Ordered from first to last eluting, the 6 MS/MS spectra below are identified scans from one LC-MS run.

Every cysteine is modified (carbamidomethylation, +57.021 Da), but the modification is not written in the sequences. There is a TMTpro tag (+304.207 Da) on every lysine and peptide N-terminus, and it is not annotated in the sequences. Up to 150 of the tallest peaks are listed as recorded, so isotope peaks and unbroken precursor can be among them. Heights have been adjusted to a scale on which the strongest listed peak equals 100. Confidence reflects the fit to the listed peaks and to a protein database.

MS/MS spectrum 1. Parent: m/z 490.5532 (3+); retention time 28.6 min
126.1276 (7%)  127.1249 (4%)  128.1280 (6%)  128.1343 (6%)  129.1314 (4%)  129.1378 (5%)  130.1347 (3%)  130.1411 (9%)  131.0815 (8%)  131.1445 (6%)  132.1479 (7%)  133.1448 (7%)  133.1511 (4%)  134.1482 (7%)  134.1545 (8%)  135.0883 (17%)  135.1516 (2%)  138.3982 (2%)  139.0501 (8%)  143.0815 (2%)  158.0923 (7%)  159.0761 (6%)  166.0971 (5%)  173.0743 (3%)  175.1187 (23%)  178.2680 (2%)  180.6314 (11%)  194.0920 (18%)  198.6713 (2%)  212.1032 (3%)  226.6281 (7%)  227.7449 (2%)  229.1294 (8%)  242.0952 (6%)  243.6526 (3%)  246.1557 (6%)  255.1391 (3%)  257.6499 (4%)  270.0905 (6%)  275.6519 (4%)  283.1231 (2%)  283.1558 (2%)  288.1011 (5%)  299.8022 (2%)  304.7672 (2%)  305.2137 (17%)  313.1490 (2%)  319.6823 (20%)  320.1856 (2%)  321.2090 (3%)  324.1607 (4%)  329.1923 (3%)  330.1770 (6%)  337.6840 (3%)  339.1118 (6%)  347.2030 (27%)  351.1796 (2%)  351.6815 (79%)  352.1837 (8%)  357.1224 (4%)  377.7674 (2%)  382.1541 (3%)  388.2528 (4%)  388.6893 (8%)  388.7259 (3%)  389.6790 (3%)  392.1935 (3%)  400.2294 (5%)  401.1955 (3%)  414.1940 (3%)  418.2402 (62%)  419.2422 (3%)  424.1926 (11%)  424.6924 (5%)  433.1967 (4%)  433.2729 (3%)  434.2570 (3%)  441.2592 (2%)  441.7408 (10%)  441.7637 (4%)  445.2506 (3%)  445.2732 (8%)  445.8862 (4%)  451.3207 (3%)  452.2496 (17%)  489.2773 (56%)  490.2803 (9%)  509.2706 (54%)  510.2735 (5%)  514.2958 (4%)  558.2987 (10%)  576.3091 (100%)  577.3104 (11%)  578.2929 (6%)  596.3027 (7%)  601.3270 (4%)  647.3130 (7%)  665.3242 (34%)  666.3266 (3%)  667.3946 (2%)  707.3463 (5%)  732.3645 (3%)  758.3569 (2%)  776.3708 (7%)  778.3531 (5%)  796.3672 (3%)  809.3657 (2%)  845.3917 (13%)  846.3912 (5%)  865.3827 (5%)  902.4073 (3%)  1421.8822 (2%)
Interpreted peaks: 126.1276 (reporter ion) | 127.1249 (reporter ion) | 128.1280 (reporter ion) | 128.1343 (reporter ion) | 129.1314 (reporter ion) | 129.1378 (reporter ion) | 130.1347 (reporter ion) | 130.1411 (reporter ion) | 131.0815 (int SA-28) | 131.1445 (reporter ion) | 132.1479 (reporter ion) | 133.1448 (reporter ion) | 133.1511 (reporter ion) | 134.1482 (reporter ion) | 134.1545 (reporter ion) | 135.1516 (reporter ion) | 143.0815 (int AA) | 158.0923 (y1-17) | 159.0761 (int SA) | 175.1187 (y1) | 229.1294 (y2-17) | 246.1557 (y2) | 305.2137 (intact tag) | 329.1923 (y3-18) | 330.1770 (y3-17) | 347.2030 (y3) | 388.6893 (y8-98^2) | 400.2294 (y4-18) | 418.2402 (y4) | 419.2422 (y4 13C) | 445.2732 (b2-64) | 452.2496 (b1) | 509.2706 (b2) | 510.2735 (b2 13C) | 558.2987 (y6-18) | 576.3091 (y6) | 577.3104 (y6 13C) | 578.2929 (b3-18) | 596.3027 (b3) | 665.3242 (b4-98) | 666.3266 (b4-98 13C) | 707.3463 (y7) | 776.3708 (y8-98) | 796.3672 (b5-98)
Best candidate: M[+15.9949]GSS[+79.9663]MSAATAR
Assignment confidence: 98%

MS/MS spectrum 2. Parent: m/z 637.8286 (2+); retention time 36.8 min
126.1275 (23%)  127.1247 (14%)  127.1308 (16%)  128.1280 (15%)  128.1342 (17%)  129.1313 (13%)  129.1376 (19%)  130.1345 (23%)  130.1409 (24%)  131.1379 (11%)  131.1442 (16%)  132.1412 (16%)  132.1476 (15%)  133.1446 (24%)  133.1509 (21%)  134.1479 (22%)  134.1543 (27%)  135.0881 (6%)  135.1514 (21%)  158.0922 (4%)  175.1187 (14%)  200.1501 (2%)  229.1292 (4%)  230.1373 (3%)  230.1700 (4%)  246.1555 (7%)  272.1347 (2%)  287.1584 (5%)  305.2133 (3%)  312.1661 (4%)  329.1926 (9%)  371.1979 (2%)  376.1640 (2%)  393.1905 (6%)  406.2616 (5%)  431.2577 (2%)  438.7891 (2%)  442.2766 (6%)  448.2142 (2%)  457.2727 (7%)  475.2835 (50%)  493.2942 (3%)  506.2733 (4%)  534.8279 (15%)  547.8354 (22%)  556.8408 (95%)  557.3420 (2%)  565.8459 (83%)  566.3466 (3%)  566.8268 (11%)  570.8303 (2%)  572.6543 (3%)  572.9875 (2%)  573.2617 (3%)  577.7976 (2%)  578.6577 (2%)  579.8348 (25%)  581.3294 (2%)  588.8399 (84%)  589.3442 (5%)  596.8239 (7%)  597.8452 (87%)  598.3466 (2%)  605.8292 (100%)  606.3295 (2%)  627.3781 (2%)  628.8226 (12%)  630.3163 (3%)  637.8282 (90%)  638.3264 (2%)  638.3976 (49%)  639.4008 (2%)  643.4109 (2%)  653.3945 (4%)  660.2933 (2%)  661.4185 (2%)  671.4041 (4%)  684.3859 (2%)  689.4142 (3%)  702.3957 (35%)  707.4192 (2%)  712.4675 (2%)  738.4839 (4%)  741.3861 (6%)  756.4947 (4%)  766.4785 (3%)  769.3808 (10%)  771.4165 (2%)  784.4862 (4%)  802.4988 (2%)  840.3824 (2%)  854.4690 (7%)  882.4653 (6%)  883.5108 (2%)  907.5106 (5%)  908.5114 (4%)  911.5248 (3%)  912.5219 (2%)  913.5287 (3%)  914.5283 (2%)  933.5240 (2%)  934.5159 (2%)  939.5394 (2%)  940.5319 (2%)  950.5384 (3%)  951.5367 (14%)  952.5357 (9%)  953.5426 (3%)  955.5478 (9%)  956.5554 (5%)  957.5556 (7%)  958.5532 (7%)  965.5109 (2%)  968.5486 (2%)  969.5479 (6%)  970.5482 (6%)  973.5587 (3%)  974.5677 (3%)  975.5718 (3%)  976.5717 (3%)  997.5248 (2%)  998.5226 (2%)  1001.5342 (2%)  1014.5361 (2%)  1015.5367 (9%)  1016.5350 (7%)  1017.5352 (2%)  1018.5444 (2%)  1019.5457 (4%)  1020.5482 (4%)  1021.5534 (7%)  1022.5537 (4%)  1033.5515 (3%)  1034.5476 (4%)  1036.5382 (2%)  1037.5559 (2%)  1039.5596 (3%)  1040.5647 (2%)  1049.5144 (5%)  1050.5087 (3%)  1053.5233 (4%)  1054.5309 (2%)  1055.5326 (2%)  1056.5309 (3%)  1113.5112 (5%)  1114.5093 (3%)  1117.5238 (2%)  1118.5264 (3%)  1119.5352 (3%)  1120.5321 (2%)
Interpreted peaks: 126.1275 (reporter ion) | 127.1247 (reporter ion) | 127.1308 (reporter ion) | 128.1280 (reporter ion) | 128.1342 (reporter ion) | 129.1313 (reporter ion) | 129.1376 (reporter ion) | 130.1345 (reporter ion) | 130.1409 (reporter ion) | 131.1379 (reporter ion) | 131.1442 (reporter ion) | 132.1412 (reporter ion) | 132.1476 (reporter ion) | 133.1446 (reporter ion) | 133.1509 (reporter ion) | 134.1479 (reporter ion) | 134.1543 (reporter ion) | 135.1514 (reporter ion) | 158.0922 (y1-17) | 175.1187 (y1) | 229.1292 (y2-17) | 246.1555 (y2) | 305.2133 (intact tag) | 329.1926 (y3-64) | 376.1640 (y3-17) | 393.1905 (y3) | 406.2616 (b1) | 442.2766 (y4-64) | 475.2835 (b2-98) | 506.2733 (y4) | 573.2617 (b2) | 588.8399 (parent-98^2) | 589.3442 (parent-98^2 13C) | 605.8292 (parent-64^2) | 606.3295 (parent-64^2 13C) | 628.8226 (parent-18^2) | 637.8282 (parent^2) | 638.3264 (parent^2 13C) | 638.3976 (y6-64) | 639.4008 (y6-64 13C) | 671.4041 (b4-98) | 702.3957 (y6) | 741.3861 (a4) | 769.3808 (b4) | 771.4165 (y7-98) | 784.4862 (b5-98) | 854.4690 (a5) | 882.4653 (b5) | 1036.5382 (b7-64)
Best candidate: TS[+79.9663]PVIM[+15.9949]AR
Assignment confidence: 99%

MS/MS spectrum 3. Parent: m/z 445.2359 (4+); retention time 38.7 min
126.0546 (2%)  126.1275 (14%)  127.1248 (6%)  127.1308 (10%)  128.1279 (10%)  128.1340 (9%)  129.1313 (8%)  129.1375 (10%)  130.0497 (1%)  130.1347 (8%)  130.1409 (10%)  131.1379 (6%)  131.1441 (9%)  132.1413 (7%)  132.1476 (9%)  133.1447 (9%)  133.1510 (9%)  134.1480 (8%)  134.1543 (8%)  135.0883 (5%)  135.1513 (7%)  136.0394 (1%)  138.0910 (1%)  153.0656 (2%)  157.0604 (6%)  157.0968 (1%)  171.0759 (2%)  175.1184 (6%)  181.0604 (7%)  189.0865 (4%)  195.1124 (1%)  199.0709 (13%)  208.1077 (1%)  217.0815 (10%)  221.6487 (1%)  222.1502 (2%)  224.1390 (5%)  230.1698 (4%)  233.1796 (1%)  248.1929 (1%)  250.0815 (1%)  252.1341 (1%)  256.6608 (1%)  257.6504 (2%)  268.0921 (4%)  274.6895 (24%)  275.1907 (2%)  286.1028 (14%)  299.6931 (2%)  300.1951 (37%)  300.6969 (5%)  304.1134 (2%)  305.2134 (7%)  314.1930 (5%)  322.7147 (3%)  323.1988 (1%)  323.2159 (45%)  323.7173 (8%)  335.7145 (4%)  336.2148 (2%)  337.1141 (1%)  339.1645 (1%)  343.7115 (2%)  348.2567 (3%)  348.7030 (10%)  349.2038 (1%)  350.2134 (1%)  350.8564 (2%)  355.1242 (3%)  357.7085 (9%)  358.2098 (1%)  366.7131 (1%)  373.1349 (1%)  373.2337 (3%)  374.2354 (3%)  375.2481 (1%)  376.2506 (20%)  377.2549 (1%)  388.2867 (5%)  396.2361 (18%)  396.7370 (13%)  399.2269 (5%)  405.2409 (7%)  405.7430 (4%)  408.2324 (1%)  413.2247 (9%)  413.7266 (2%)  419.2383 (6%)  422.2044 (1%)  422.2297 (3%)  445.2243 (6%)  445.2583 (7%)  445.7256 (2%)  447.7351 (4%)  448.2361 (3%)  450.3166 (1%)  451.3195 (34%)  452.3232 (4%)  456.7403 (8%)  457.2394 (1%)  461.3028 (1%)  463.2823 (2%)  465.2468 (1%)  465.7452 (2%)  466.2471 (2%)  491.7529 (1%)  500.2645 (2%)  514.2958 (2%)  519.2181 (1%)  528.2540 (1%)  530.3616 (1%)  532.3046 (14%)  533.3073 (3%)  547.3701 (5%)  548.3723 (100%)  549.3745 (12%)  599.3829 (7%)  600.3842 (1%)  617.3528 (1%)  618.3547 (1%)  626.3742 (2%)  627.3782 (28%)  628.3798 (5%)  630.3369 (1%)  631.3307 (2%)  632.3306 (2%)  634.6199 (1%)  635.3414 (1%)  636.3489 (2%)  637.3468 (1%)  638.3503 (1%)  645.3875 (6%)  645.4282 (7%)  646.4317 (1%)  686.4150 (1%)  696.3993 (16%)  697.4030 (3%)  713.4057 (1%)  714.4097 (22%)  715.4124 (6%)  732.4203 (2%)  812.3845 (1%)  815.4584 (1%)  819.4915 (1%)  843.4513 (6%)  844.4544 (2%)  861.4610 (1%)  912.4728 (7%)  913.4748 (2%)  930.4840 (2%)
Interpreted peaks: 126.1275 (reporter ion) | 127.1248 (reporter ion) | 127.1308 (reporter ion) | 128.1279 (reporter ion) | 128.1340 (reporter ion) | 129.1313 (reporter ion) | 129.1375 (reporter ion) | 130.1347 (reporter ion) | 130.1409 (reporter ion) | 131.1379 (reporter ion) | 131.1441 (reporter ion) | 132.1413 (reporter ion) | 132.1476 (reporter ion) | 133.1447 (reporter ion) | 133.1510 (reporter ion) | 134.1480 (reporter ion) | 134.1543 (reporter ion) | 135.1513 (reporter ion) | 189.0865 (int SE-28) | 195.1124 (int PP) | 199.0709 (int SE-18) | 217.0815 (int SE) | 274.6895 (y2^2) | 275.1907 (y2^2 13C) | 286.1028 (int SES-18) | 304.1134 (int SES) | 305.2134 (intact tag) | 323.2159 (y3^2) | 323.7173 (y3^2 13C) | 348.2567 (a1) | 376.2506 (b1) | 377.2549 (b1 13C) | 451.3195 (y1) | 452.3232 (y1 13C) | 463.2823 (b2) | 530.3616 (y2-18) | 532.3046 (b3-98) | 533.3073 (b3-98 13C) | 548.3723 (y2) | 549.3745 (y2 13C) | 645.3875 (b4-98) | 645.4282 (y3) | 646.4317 (y3 13C) | 732.4203 (b5-98) | 812.3845 (b5-18) | 819.4915 (y5) | 861.4610 (b6-98)
Best candidate: ASS[+79.9663]LSESSPPK
Assignment confidence: 90%

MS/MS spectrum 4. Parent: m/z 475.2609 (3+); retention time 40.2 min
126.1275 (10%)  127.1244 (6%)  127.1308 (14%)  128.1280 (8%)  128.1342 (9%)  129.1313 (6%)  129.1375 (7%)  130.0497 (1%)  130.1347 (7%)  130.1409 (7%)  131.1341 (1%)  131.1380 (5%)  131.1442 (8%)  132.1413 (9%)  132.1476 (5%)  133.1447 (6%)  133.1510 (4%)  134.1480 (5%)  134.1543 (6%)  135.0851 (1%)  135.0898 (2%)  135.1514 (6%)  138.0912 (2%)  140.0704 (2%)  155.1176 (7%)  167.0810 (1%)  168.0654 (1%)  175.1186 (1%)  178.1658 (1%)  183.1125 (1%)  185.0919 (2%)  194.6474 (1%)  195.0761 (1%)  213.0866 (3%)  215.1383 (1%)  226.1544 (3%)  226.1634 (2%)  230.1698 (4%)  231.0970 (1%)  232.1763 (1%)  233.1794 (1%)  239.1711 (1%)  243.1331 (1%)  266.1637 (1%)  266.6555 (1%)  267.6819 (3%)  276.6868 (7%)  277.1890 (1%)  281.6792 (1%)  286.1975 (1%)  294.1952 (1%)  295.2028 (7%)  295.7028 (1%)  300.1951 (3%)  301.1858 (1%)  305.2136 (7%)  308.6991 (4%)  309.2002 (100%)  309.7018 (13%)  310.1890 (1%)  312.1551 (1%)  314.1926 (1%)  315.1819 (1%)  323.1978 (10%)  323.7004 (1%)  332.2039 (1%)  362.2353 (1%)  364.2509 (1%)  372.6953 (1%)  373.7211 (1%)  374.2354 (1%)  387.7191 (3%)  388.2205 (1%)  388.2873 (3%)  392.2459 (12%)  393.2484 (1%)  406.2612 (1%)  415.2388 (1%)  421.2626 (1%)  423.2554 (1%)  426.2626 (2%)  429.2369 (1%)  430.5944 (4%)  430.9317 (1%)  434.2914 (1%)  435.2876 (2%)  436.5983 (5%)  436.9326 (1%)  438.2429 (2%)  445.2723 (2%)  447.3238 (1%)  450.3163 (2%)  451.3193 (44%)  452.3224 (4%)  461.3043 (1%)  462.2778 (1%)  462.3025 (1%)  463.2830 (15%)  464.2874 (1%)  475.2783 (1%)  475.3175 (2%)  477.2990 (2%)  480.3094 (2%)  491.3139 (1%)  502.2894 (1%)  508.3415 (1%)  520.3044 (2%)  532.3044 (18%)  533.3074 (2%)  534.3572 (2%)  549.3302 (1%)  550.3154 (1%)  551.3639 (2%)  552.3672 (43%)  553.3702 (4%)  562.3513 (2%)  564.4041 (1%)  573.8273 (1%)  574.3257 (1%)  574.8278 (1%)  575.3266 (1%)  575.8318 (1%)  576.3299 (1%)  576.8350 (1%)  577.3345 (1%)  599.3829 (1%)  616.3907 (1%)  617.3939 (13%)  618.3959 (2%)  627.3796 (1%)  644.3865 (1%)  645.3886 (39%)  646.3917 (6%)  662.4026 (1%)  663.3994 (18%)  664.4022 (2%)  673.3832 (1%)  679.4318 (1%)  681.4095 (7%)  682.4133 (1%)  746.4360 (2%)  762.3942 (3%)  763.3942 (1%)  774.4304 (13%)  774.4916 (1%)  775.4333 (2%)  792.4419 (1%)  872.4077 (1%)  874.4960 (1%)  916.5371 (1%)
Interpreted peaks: 126.1275 (reporter ion) | 127.1244 (reporter ion) | 127.1308 (reporter ion) | 128.1280 (reporter ion) | 128.1342 (reporter ion) | 129.1313 (reporter ion) | 129.1375 (reporter ion) | 130.1347 (reporter ion) | 130.1409 (reporter ion) | 131.1341 (reporter ion) | 131.1380 (reporter ion) | 131.1442 (reporter ion) | 132.1413 (reporter ion) | 132.1476 (reporter ion) | 133.1447 (reporter ion) | 133.1510 (reporter ion) | 134.1480 (reporter ion) | 134.1543 (reporter ion) | 135.1514 (reporter ion) | 213.0866 (int ET-18) | 215.1383 (int LE-28) | 226.1634 (y1^2) | 231.0970 (int ET) | 243.1331 (int LE) | 267.6819 (y2-18^2) | 276.6868 (y2^2) | 277.1890 (y2^2 13C) | 305.2136 (intact tag) | 332.2039 (y3-18^2) | 364.2509 (a1) | 392.2459 (b1) | 393.2484 (b1 13C) | 434.2914 (y1-17) | 435.2876 (a2) | 445.2723 (b2-18) | 451.3193 (y1) | 452.3224 (y1 13C) | 463.2830 (b2) | 464.2874 (b2 13C) | 532.3044 (b3-98) | 533.3074 (b3-98 13C) | 534.3572 (y2-18) | 552.3672 (y2) | 553.3702 (y2 13C) | 645.3886 (b4-98) | 646.3917 (b4-98 13C) | 663.3994 (y3-18) | 664.4022 (y3-18 13C) | 681.4095 (y3) | 682.4133 (y3 13C) | 774.4304 (b5-98) | 775.4333 (b5-98 13C) | 872.4077 (b5)
Best candidate: SAS[+79.9663]LETK
Assignment confidence: 99%

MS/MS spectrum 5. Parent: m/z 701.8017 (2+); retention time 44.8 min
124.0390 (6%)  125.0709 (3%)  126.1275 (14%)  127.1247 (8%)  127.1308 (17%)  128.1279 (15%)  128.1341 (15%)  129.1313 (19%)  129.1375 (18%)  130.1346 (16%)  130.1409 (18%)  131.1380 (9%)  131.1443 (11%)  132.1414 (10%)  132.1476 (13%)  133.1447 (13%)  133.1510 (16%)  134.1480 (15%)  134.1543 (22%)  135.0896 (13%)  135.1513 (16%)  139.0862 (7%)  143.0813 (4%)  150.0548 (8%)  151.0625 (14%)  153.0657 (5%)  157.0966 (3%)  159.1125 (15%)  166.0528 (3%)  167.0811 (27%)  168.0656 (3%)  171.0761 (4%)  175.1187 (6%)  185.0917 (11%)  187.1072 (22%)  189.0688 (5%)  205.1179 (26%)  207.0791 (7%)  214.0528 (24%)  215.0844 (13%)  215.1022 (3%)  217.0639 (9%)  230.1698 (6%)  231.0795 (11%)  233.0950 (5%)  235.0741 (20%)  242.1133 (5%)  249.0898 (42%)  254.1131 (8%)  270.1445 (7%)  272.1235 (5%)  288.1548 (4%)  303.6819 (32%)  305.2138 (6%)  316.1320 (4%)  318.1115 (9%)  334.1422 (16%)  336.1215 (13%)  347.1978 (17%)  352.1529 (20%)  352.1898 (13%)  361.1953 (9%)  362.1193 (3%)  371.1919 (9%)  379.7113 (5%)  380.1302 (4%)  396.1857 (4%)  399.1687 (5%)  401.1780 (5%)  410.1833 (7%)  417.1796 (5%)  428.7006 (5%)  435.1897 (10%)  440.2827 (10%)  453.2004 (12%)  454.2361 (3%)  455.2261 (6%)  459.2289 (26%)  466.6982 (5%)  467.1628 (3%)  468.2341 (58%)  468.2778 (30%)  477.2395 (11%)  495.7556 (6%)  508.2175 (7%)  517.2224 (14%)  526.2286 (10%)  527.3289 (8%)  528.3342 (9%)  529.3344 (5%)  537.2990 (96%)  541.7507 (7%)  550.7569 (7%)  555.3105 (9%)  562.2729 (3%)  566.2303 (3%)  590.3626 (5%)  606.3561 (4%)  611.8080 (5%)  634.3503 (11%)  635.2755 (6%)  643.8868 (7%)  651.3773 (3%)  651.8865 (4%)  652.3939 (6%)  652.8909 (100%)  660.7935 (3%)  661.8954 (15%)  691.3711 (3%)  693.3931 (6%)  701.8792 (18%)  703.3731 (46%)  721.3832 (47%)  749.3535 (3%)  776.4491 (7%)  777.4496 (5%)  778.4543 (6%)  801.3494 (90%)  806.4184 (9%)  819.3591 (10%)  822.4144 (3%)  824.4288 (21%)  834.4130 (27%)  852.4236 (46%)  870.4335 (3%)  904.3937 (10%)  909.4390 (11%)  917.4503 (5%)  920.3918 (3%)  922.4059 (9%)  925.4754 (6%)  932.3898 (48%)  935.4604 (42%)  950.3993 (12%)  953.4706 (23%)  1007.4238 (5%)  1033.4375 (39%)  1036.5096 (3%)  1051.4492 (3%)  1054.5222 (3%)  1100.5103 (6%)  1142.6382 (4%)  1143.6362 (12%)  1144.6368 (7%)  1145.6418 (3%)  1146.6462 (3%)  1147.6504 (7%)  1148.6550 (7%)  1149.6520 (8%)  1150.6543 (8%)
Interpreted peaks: 126.1275 (reporter ion) | 127.1247 (reporter ion) | 127.1308 (reporter ion) | 128.1279 (reporter ion) | 128.1341 (reporter ion) | 129.1313 (reporter ion) | 129.1375 (reporter ion) | 130.1346 (reporter ion) | 130.1409 (reporter ion) | 131.1380 (reporter ion) | 131.1443 (reporter ion) | 132.1414 (reporter ion) | 132.1476 (reporter ion) | 133.1447 (reporter ion) | 133.1510 (reporter ion) | 134.1480 (reporter ion) | 134.1543 (reporter ion) | 135.1513 (reporter ion) | 187.1072 (y2-18) | 205.1179 (y2) | 288.1548 (y3-64) | 305.2138 (intact tag) | 316.1320 (int PSM) | 318.1115 (int TM[+15.9949]S-18) | 334.1422 (y3-18) | 336.1215 (int TM[+15.9949]S) | 352.1529 (y3) | 362.1193 (int MTM[+15.9949]-18) | 380.1302 (int MTM[+15.9949]) | 417.1796 (int PSMT) | 435.1897 (y4-18) | 440.2827 (a1) | 453.2004 (y4) | 467.1628 (int SMTM[+15.9949]) | 468.2778 (b1) | 537.2990 (b2-98) | 566.2303 (y5-18) | 634.3503 (b3-98) | 635.2755 (b2) | 721.3832 (b4-98) | 801.3494 (b4-18) | 819.3591 (b4) | 852.4236 (b5-98) | 922.4059 (a5) | 932.3898 (b5-18) | 950.3993 (b5) | 953.4706 (b6-98) | 1033.4375 (b6-18) | 1051.4492 (b6) | 1100.5103 (b7-98)
Best candidate: YS[+79.9663]PSMTM[+15.9949]SV
Assignment confidence: 99%

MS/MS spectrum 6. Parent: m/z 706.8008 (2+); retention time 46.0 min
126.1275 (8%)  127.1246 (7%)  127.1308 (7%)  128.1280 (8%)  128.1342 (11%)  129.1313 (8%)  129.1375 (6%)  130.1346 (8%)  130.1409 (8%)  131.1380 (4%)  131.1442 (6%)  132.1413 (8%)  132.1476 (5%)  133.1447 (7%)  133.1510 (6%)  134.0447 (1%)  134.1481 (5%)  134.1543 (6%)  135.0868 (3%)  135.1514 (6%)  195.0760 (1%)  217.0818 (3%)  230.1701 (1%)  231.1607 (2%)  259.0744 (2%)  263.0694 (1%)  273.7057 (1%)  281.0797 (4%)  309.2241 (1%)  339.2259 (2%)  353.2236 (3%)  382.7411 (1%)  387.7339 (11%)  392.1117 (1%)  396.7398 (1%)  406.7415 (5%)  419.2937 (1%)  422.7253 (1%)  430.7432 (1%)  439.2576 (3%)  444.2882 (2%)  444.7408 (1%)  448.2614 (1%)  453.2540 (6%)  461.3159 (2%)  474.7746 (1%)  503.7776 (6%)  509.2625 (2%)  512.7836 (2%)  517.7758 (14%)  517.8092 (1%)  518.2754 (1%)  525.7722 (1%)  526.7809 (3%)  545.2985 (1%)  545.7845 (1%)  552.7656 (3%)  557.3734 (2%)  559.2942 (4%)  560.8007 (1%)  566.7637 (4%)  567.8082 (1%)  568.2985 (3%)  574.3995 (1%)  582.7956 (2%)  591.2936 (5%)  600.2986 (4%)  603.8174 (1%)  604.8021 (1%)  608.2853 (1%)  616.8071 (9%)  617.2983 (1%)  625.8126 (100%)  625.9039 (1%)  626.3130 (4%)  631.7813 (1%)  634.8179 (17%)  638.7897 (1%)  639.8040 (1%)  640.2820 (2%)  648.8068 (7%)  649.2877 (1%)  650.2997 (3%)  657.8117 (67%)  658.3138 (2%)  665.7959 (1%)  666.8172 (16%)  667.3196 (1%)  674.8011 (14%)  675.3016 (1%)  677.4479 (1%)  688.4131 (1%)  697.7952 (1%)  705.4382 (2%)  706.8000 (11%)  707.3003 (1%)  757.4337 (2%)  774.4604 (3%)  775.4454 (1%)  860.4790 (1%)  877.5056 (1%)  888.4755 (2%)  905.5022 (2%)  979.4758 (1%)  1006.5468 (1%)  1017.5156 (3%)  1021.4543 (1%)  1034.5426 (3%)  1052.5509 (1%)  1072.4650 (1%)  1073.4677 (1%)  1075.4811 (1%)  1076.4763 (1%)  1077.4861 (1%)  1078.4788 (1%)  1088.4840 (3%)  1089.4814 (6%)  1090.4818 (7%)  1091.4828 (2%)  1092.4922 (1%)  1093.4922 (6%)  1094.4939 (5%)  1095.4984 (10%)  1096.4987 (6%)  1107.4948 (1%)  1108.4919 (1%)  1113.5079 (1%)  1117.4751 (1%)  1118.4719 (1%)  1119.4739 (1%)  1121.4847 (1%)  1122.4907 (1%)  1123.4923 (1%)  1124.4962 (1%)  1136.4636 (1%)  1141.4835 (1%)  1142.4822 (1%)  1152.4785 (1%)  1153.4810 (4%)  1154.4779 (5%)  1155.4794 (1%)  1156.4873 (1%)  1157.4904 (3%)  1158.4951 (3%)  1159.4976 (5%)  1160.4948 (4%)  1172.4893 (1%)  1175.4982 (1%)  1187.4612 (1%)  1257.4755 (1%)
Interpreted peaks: 126.1275 (reporter ion) | 127.1246 (reporter ion) | 127.1308 (reporter ion) | 128.1280 (reporter ion) | 128.1342 (reporter ion) | 129.1313 (reporter ion) | 129.1375 (reporter ion) | 130.1346 (reporter ion) | 130.1409 (reporter ion) | 131.1380 (reporter ion) | 131.1442 (reporter ion) | 132.1413 (reporter ion) | 132.1476 (reporter ion) | 133.1447 (reporter ion) | 133.1510 (reporter ion) | 134.1481 (reporter ion) | 134.1543 (reporter ion) | 135.1514 (reporter ion) | 217.0818 (y2-64) | 263.0694 (y2-18) | 281.0797 (y2) | 387.7339 (b4-98^2) | 392.1117 (y3-18) | 453.2540 (b5-98^2) | 461.3159 (b1) | 517.7758 (b6-98^2) | 518.2754 (b6-98^2 13C) | 557.3734 (b2-17) | 566.7637 (b6^2) | 574.3995 (b2) | 591.2936 (b7-98^2) | 631.7813 (b7-17^2) | 640.2820 (b7^2) | 657.8117 (parent-98^2) | 658.3138 (parent-98^2 13C) | 674.8011 (parent-64^2) | 675.3016 (parent-64^2 13C) | 677.4479 (a3) | 688.4131 (b3-17) | 697.7952 (parent-18^2) | 706.8000 (parent^2) | 707.3003 (parent^2 13C) | 774.4604 (b4-98) | 905.5022 (b5-98) | 1034.5426 (b6-98)
Best candidate: RLMS[+79.9663]MEM[+15.9949]D
Assignment confidence: 99%

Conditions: The material is from Homo sapiens. Sample conditions: run type: fraction series; extract: Fe-NTA phosphopeptide enrichment; fraction: 16. Protease for the digest: trypsin. Peptides were fragmented with HCD and the spectra were recorded on Orbitrap Ascend.